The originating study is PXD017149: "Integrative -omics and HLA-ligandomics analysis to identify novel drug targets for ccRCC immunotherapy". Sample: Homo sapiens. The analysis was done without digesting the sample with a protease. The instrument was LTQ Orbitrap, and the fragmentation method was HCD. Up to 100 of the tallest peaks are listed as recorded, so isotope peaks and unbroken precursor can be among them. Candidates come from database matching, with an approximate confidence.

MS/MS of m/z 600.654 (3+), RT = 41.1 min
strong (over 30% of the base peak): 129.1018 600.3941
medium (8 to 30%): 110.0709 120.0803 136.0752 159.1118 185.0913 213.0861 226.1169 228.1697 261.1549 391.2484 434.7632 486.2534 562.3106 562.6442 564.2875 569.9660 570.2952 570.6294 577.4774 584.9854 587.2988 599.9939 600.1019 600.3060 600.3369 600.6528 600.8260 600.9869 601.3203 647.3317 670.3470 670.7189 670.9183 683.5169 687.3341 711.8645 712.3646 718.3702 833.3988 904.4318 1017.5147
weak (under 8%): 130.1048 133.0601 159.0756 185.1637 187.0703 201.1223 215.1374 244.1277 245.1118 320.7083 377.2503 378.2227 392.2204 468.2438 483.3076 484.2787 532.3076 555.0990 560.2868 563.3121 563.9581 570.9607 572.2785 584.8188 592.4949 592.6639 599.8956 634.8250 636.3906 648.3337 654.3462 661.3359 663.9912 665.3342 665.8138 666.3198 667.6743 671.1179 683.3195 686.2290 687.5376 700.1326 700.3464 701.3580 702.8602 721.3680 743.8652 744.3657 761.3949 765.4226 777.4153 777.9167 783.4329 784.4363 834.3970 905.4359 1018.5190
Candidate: DPSKNKIIADADATVKN
Est. probability: 0.99
Elemental formula: C76H130N22O28; Theoretical neutral mass: 1798.9425 Da; Bonds covered: 11 of 16; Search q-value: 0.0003; Observed mass: 1798.940 Da; Stretches of unproven order: S3-K6, A13-V15
Annotation:
133.0601 → y1
261.1549 → y2
532.3076 → y5
647.3317 → y6
718.3702 → y7
833.3988 → y8
904.4318 → y9
1017.5147 → y10
562.3106 → y16(3+)
213.0861 → b2
670.3470 → b6
783.4329 → b7
392.2204 → b7(2+)
484.2787 → b9(2+)
634.8250 → b12(2+)
244.1277 → y2-NH3
765.4226 → b7-H2O
661.3359 → b13-H2O(2+)
711.8645 → b14-H2O(2+)
761.3949 → b15-H2O(2+)
185.0913 → a2
600.6528 → p(3+)
562.6442 → y16(3+) iso1
600.9869 → p(3+) iso1
601.3203 → p(3+) iso2
648.3337 → y6 iso1
712.3646 → b14-H2O(2+) iso1
784.4363 → b7 iso1
834.3970 → y8 iso1
905.4359 → y9 iso1
1018.5190 → y10 iso1